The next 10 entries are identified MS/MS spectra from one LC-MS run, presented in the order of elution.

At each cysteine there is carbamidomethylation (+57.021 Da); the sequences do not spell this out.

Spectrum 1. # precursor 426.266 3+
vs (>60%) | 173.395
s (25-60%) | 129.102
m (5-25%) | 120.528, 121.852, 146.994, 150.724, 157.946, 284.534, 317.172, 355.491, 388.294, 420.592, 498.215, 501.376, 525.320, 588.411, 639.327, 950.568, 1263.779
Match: KVVSSSTSLLKK (90%)
Explained intensity: 38%
Organism: Ferrimicrobium acidiphilum
Order taken from the database: K1-V2, S4-T7, L10-K12
Peak labels: 129.102 is y1-H2O, 388.294 is y3, 420.592 is prec-NH3 3+, 501.376 is y4, 525.320 is y10 2+, 588.411 is y5, 950.568 is y9

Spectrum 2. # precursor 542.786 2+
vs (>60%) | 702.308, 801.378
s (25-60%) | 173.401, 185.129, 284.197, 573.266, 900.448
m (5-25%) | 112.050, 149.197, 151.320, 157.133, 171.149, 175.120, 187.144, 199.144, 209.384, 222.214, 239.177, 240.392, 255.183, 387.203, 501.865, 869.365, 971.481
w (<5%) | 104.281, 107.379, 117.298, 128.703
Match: IAVVEGEPDR (99%)
Explained intensity: 77%
Organism: Ferrimicrobium acidiphilum
Order taken from the database: G6-E7, P8-D9
Peak labels: 157.133 is a2, 171.149 is internal-VV-CO, 175.120 is y1, 185.129 is b2, 199.144 is internal-VV, 284.197 is b3, 387.203 is y3, 573.266 is y5, 702.308 is y6, 801.378 is y7, 900.448 is y8, 971.481 is y9

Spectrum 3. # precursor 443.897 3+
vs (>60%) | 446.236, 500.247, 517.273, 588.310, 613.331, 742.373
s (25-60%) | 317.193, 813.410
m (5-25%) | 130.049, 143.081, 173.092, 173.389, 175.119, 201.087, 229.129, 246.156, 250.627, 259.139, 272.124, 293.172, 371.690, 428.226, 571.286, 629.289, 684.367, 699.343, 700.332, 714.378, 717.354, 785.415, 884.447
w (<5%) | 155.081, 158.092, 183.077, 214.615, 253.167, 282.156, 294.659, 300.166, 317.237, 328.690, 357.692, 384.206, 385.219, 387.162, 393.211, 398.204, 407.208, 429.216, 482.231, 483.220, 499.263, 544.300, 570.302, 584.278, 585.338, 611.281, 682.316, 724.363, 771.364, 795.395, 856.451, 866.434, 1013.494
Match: IRDDLEAAEAAR (99%)
Explained intensity: 92%
Organism: Ferrimicrobium acidiphilum
Order taken from the database: I1-D3
Peak labels: 143.081 is internal-AA, 158.092 is y1-NH3, 173.092 is internal-EA-CO, 175.119 is y1, 183.077 is internal-EA-H2O, 201.087 is internal-EA, 214.615 is y4-H2O 2+, 229.129 is y2-NH3, 246.156 is y2, 250.627 is b4 2+, 253.167 is b2-NH3, 259.139 is y5 2+, 272.124 is internal-EAA, 294.659 is y6 2+, 300.166 is y3-NH3, 317.193 is y3, 371.690 is b6 2+, 385.219 is b3, 387.162 is internal-RDD, 398.204 is b7-H2O 2+, 407.208 is b7 2+, 428.226 is y4-H2O, 446.236 is y4, 482.231 is b4-H2O, 483.220 is b4-NH3, 499.263 is y5-H2O, 500.247 is b4, 517.273 is y5, 570.302 is y6-H2O, 571.286 is y6-NH3, 585.338 is a5, 588.310 is y6, 613.331 is b5, 699.343 is y7-H2O, 700.332 is y7-NH3, 714.378 is a6, 717.354 is y7, 724.363 is b6-H2O, 742.373 is b6, 785.415 is a7, 795.395 is b7-H2O, 813.410 is b7, 856.451 is a8, 866.434 is b8-H2O, 884.447 is b8, 1013.494 is b9

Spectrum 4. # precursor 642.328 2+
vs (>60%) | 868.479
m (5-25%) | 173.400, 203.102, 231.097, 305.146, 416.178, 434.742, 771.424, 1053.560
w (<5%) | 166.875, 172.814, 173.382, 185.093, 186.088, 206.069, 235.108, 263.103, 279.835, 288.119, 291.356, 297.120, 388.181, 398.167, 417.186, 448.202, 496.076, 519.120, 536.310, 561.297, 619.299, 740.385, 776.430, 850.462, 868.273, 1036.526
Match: TEGQPPLLDEGK (99%)
Explained intensity: 79%
Organism: Ferrimicrobium acidiphilum
Order taken from the database: T1-E2, P6-L8, D9-K12
Peak labels: 186.088 is internal-GQ, 203.102 is a2, 231.097 is b2, 288.119 is b3, 388.181 is a4, 398.167 is b4-H2O, 416.178 is b4, 434.742 is y8 2+, 448.202 is y4, 536.310 is internal-PPLLD, 771.424 is y7, 850.462 is y8-H2O, 868.479 is y8, 1036.526 is y10-NH3, 1053.560 is y10

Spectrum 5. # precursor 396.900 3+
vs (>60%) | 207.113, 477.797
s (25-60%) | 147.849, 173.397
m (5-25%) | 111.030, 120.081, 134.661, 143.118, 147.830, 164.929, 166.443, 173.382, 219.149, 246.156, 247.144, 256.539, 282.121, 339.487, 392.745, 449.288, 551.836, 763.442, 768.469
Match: SFGIGVLSRPR (90%)
Explained intensity: 52%
Organism: Ferrimicrobium acidiphilum
Order taken from the database: S1-F2, G5-R11
Peak labels: 120.081 is immonium F, 207.113 is a2, 392.745 is y7 2+, 449.288 is y8 2+, 477.797 is y9 2+

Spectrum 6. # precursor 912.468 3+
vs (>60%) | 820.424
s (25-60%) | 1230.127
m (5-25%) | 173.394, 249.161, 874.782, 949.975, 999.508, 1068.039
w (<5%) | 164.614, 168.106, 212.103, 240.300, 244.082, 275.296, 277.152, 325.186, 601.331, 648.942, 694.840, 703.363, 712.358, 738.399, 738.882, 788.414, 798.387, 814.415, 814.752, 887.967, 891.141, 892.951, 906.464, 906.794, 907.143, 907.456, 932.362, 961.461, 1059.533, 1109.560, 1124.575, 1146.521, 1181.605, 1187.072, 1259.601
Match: LYPNIHVNYRPISGSGSNYESVLR (90%)
Explained intensity: 73%
Organism: Ferrimicrobium acidiphilum
Order taken from the database: L1-Y2, Y9-R24
Peak labels: 212.103 is internal-PN, 249.161 is a2, 277.152 is b2, 325.186 is internal-PNI, 601.331 is b5, 738.399 is b6, 820.424 is y22 3+, 892.951 is y16 2+, 906.464 is prec-H2O 3+, 906.794 is prec-NH3 3+, 949.975 is y17 2+, 999.508 is y18 2+, 1059.533 is y19-NH3 2+, 1068.039 is y19 2+, 1124.575 is y20 2+, 1181.605 is y21 2+, 1230.127 is y22 2+

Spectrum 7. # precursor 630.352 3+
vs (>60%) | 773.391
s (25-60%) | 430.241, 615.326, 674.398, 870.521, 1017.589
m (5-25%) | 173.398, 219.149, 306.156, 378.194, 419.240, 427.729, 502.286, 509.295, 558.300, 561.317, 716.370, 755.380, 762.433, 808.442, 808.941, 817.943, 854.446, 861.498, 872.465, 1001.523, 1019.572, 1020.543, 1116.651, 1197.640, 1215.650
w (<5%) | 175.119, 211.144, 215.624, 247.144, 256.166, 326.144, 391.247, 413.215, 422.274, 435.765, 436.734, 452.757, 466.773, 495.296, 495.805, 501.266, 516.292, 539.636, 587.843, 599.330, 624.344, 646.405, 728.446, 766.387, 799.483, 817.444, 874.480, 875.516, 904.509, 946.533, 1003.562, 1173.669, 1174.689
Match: AALPAHIPVFVGTGQPSAR (99%)
Explained intensity: 82%
Organism: Ferrimicrobium acidiphilum
Order taken from the database: A1-L3, P4-H6, P8-V9, P16-A18
Peak labels: 175.119 is y1, 211.144 is internal-LP, 215.624 is y4 2+, 219.149 is internal-VF-CO, 247.144 is internal-VF, 256.166 is b3, 306.156 is internal-PAH, 378.194 is y8-H2O 2+, 413.215 is y4-NH3, 419.240 is internal-LPAH, 427.729 is y9-H2O 2+, 430.241 is y4, 435.765 is b9 2+, 436.734 is y9 2+, 501.266 is y10-H2O 2+, 509.295 is b10 2+, 516.292 is internal-PAHIP, 558.300 is y5, 561.317 is b6, 615.326 is y6, 624.344 is prec-H2O 3+, 646.405 is a7, 674.398 is b7, 716.370 is y7, 755.380 is y8-H2O, 773.391 is y8, 808.442 is y16-H2O 2+, 808.941 is y16-H2O 2+ 13C, 817.444 is y16 2+, 854.446 is y9-H2O, 870.521 is b9, 872.465 is y9, 1001.523 is y10-H2O, 1017.589 is b10, 1116.651 is b11, 1173.669 is b12, 1197.640 is y12-H2O, 1215.650 is y12

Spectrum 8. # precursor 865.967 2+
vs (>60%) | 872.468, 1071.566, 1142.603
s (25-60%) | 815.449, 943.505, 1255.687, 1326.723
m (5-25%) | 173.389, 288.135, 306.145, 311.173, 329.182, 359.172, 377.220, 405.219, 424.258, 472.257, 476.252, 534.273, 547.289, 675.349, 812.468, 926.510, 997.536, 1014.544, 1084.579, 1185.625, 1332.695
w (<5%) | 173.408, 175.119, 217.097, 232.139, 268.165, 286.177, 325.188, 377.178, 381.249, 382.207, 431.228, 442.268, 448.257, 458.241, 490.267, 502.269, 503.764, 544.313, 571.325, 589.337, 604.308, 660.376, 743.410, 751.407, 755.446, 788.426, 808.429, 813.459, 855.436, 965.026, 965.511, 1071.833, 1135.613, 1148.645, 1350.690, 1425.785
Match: FSAVAIAGAAGPAIEMVR (99%)
Explained intensity: 76%
Organism: Ferrimicrobium acidiphilum
Order taken from the database: F1-A3, P12-A13, M16-V17
Peak labels: 175.119 is y1, 217.097 is b2-H2O, 288.135 is b3-H2O, 306.145 is b3, 329.182 is internal-SAVA, 377.220 is a4, 405.219 is b4, 448.257 is a5, 458.241 is b5-H2O, 472.257 is y9 2+, 476.252 is b5, 534.273 is y4, 571.325 is b6-H2O, 589.337 is b6, 660.376 is b7, 788.426 is b9, 815.449 is y7, 855.436 is y8-NH3, 872.468 is y8, 943.505 is y9, 1014.544 is y10, 1071.566 is y11, 1084.579 is b13, 1142.603 is y12, 1255.687 is y13, 1326.723 is b15, 1425.785 is y15

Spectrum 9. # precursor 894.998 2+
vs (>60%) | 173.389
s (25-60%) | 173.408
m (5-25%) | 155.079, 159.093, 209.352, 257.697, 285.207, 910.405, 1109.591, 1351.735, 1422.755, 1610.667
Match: GPIVALEYYPLLIDGR (90%)
Explained intensity: 19%
Organism: Ferrimicrobium acidiphilum
Order taken from the database: G1-P2, I3-V4, L6-E7, Y8-R16
Peak labels: 155.079 is b2, 1109.591 is y9, 1351.735 is y11, 1422.755 is y12

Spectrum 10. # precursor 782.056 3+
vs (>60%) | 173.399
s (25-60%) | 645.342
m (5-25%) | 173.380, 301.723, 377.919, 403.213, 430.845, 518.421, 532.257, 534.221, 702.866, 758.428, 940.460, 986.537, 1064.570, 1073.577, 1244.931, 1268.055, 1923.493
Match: SGSEFVVYAPSFSDIILEMPR (90%)
Explained intensity: 38%
Organism: Ferrimicrobium acidiphilum
Order taken from the database: S1-A9, P10-F12, D14-I15, M19-R21
Peak labels: 403.213 is y3, 532.257 is y4, 534.221 is internal-PSFSD, 645.342 is y5, 702.866 is y12 2+, 758.428 is y6, 986.537 is y8, 1073.577 is y9

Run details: This sample is of Ferrimicrobium acidiphilum DSM 19497 origin. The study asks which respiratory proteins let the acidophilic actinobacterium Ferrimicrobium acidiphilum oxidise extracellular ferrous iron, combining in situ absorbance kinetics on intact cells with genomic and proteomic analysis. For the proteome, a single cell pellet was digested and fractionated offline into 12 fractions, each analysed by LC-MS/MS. enzyme=trypsin. Peptides were fragmented with HCD and the spectra were recorded on Orbitrap Fusion.